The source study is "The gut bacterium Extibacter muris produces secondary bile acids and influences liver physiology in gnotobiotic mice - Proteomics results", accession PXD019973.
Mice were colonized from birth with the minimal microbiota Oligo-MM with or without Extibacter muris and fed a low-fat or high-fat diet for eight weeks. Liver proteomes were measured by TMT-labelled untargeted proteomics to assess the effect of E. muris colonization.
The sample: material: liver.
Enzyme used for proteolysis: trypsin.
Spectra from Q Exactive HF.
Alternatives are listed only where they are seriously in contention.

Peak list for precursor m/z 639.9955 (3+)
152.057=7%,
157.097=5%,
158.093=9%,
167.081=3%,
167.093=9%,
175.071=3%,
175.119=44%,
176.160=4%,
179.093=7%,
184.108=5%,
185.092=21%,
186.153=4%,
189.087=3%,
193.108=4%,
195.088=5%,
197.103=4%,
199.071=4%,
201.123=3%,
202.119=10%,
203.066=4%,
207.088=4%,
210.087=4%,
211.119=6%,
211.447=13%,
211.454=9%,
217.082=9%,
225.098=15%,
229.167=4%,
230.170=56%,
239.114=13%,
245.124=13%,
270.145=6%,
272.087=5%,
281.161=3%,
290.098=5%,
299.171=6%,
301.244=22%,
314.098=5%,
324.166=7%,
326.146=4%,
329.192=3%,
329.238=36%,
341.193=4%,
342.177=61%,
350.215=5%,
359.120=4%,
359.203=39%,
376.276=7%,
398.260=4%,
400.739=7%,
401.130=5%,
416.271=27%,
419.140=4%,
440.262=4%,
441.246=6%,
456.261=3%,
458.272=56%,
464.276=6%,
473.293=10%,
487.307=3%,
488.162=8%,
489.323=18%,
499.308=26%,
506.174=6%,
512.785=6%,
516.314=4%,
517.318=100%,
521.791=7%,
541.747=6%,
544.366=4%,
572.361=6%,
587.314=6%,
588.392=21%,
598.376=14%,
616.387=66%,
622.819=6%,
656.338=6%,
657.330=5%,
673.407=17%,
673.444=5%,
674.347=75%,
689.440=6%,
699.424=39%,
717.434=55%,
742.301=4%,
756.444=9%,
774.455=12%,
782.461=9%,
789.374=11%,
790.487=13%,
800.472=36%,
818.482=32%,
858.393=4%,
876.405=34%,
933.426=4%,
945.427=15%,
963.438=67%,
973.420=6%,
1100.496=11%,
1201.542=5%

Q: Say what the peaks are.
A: b3 = 517.318 | y6 = 674.347 | y9 = 963.438 | b4 = 616.387 | y3-NH3 = 342.177 | y4 = 458.272 | intact tag = 230.170 | b5 = 717.434 | y1 = 175.119 | y3 = 359.203 | b5-H2O = 699.424 | b1 = 329.238 | b6-H2O = 800.472 | y8 = 876.405 | b6 = 818.482 | b2 = 416.271 | b3-H2O = 499.308 | a1 = 301.244 | a4 = 588.392 | int PS = 185.092 | a3 = 489.323 | int HS = 225.098 | y9-H2O = 945.427 | b4-H2O = 598.376 | y2-NH3 = 245.124 | a6 = 790.487 | int TH = 239.114 | y7 = 789.374 | y10 = 1100.496 | y1-NH3 = 158.093 | int SE = 217.082 | b8++ = 521.791 | a5 = 689.440 | b10++ = 622.819 | y10-H2O++ = 541.747 | y5 = 587.314 | y4-NH3 = 441.246 | int TH-CO = 211.119 | b8-H2O++ = 512.785 | y6-H2O = 656.338 | int PS-CO = 157.097 | int SSD = 290.098 | int SSD-H2O = 272.087 | y11 = 1201.542 | b2-H2O = 398.260 | int SD = 203.066 | int SE-H2O = 199.071 | y3-H2O = 341.193 | y8-H2O = 858.393 | y4-H2O = 440.262 | int HS-H2O = 207.088 | int THS = 326.146 | int SDSE = 419.140 | int HS-CO = 197.103 | int PS-H2O = 167.081 | int TV = 201.123 | int ST = 189.087 | int SS = 175.071

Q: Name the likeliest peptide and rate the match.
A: [+229.1629]-VSTVTTHSSDSEVPSR
Confidence in the match: 99%

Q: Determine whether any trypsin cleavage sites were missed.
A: No missed cleavages.

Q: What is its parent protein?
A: Clusterin (Clu, Q06890), residues 385 to 400.